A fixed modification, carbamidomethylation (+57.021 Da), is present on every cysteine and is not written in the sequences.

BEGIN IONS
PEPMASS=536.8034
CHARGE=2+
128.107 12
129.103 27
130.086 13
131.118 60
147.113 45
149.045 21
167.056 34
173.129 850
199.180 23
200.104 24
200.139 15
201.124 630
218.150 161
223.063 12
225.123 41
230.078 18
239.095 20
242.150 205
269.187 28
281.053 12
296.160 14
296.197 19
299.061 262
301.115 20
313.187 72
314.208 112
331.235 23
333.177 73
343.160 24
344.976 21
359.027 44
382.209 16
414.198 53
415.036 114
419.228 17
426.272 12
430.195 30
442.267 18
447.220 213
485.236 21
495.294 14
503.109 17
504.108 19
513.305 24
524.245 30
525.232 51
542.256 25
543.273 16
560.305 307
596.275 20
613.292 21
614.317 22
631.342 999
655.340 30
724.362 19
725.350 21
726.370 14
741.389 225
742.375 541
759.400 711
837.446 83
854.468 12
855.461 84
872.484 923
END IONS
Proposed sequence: SLLQALNDAK
Est. probability: 0.99
Next best: n/a
Mods: none; Precursor error: -0.2 ppm; Intensity explained: 86%; Bond coverage: 8 of 9; Neutral mass: 1071.592 Da
Fragment ions:
* 631.342 = y6
* 872.484 = y8
* 173.129 = a2
* 759.400 = y7
* 201.124 = b2
* 742.375 = y7-17
* 560.305 = y5
* 741.389 = y7-18
* 447.220 = y4
* 242.150 = internal LQ
* 218.150 = y2
* 314.208 = b3
* 855.461 = b8
* 837.446 = b8-18
* 333.177 = y3
* 313.187 = internal LQA
* 414.198 = internal ALND
* 147.113 = y1
* 430.195 = y4-17
* 129.103 = y1-18
* 513.305 = b5
* 343.160 = internal LND
* 200.104 = internal QA
* 614.317 = y6-17
* 301.115 = internal NDA
* 296.197 = b3-18
* 442.267 = b4
* 230.078 = internal ND
* 543.273 = y5-17
* 200.139 = y2-18
* 495.294 = b5-18
* 130.086 = y1-17
* 426.272 = internal LLQA
* 854.468 = y8-18

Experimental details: Organisms in this study: Spodoptera frugiperda and Trichoplusia ni. Protease: trypsin. The peak lists were processed by MaxQuant, which moves fragments of known charge to their 1+ m/z.